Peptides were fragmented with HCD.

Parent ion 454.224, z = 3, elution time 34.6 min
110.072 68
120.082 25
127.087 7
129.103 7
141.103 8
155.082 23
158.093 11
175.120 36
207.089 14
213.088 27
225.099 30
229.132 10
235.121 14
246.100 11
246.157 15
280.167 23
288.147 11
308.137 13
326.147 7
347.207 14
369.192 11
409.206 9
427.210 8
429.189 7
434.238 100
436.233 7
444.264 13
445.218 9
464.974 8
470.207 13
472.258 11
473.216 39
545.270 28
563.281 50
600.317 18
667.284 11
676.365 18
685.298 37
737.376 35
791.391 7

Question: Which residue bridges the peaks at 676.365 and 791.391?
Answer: Gap: 115.026 | Match: aspartate (D) | Residue mass: 115.027

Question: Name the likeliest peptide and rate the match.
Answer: HSTFPDLESTAR (confidence 99%)

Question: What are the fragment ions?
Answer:
110.072 imm. H
120.082 imm. F
158.093 y1-NH3
175.120 y1
207.089 b2-H2O
213.088 int(PD)
225.099 b2
229.132 y2-NH3
246.157 y2
308.137 b3-H2O
326.147 b3
347.207 y3
434.238 y4
445.218 a4
473.216 b4
545.270 y5-H2O
563.281 y5
667.284 b6-H2O
676.365 y6
685.298 b6
791.391 y7